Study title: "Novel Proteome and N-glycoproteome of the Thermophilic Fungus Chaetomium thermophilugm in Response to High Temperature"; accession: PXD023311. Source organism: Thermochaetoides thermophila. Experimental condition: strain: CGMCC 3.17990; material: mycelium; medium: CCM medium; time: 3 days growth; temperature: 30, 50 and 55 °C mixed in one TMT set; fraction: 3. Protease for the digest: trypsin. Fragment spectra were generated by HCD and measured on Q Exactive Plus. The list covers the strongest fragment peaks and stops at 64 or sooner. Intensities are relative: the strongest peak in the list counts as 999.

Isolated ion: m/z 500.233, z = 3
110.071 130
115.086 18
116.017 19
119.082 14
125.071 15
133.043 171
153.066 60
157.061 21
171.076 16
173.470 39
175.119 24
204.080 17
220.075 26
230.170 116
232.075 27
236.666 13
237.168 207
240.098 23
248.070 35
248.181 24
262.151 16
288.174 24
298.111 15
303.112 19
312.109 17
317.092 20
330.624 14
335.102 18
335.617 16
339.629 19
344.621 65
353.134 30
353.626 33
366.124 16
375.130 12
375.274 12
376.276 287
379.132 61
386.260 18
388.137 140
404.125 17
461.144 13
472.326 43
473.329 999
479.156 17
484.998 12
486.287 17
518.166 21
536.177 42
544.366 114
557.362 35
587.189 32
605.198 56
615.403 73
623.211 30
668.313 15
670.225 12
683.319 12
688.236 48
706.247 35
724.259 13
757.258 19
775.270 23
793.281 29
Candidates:
1. C(cam)SSSGGSTC(cam)AAPK(tmt) 99%
Molecular formula: C55[13C]4H100N17[15N]O23S2; Explained intensity: 66%; Backbone bonds with an ion: 10 of 12; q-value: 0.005; Source protein: SH3b domain-containing protein (CTHT_0004310, G0RZV2); Taxon: Chaetomium thermophilum; Order not fixed by the main ion series: C1-S2, S4-G5
Interpreted peaks: y(1) at 376.276, y(2) at 473.329, y(2)++ at 237.168, y(3) at 544.366, y(4) at 615.403, b(2) at 248.070, b(3) at 335.102, b(5) at 479.156, b(6) at 536.177, b(7) at 623.211, b(8) at 724.259, b(3)-H2O at 317.092, b(4)-H2O at 404.125, b(5)-H2O at 461.144, b(6)-H2O at 518.166, b(7)-H2O at 605.198, b(8)-H2O at 706.247, a(1) at 133.043, a(2) at 220.075, int. C(cam)A-CO at 204.080, int. C(cam)A at 232.075, int. C(cam)AA at 303.112, tag ion at 230.170